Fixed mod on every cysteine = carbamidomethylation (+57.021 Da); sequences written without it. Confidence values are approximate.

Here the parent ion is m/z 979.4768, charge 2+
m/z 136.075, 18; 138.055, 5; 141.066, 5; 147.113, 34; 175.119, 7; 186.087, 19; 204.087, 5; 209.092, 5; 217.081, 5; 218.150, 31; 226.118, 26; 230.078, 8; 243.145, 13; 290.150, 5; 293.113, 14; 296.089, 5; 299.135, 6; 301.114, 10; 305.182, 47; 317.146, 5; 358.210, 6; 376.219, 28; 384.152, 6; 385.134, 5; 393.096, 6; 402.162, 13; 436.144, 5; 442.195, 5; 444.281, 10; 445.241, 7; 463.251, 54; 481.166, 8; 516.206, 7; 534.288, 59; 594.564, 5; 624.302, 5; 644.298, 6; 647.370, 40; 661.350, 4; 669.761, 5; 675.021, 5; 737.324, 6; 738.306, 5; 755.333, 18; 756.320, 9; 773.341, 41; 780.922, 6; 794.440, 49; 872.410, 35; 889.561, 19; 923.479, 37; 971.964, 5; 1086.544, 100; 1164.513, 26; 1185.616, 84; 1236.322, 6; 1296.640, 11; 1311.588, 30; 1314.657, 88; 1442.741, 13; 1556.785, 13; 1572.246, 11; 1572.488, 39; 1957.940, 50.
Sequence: ANDTNKEVYEFLASASAK, 0.99
Modified residues: none; Formula: C85H132N22O31; Precursor error: -2.0 ppm; Matched intensity: 82%; Backbone bonds with an ion: 16 of 17; Protein match: Aconitate hydratase, mitochondrial (A0A3Q0KGR3); Position in protein: 136-153; Neutral mass: 1956.939 Da; Stretches of unproven order: A1-N2
Labelled peaks: 136.08 imm Y, 147.11 y1, 186.09 b2, 217.08 int. DT, 218.15 y2, 230.08 int. ND, 243.15 int. NK, 293.11 int. YE, 301.11 b3, 305.18 y3, 317.15 int. ASAS, 358.21 y4-H2O, 376.22 y4, 384.15 b4-H2O, 385.13 b4-NH3, 402.16 b4, 445.24 y5-H2O, 463.25 y5, 516.21 b5, 534.29 y6, 644.30 b6, 647.37 y7, 755.33 b7-H2O, 756.32 b7-NH3, 773.34 b7, 794.44 y8, 872.41 b8, 923.48 y9, 1086.54 y10, 1164.51 b10, 1185.62 y11, 1296.64 y12-H2O, 1311.59 b11, 1314.66 y12, 1442.74 y13, 1556.79 y14, 1957.94 p

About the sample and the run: Taxon: Schistosoma mansoni. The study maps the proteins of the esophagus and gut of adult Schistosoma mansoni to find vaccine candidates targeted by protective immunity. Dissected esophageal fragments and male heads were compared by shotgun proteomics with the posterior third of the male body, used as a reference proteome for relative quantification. Adult worms perfused from mice at 45 days, fixed in RNAlater, microdissected; sonicated, RapiGest denaturation, reduction/alkylation, trypsin digestion; nano-LC-MS/MS DDA on Q Exactive HF, Orbitrap Fusion (CID/HCD) or Q Exactive (geLC). Protease for the digest: trypsin.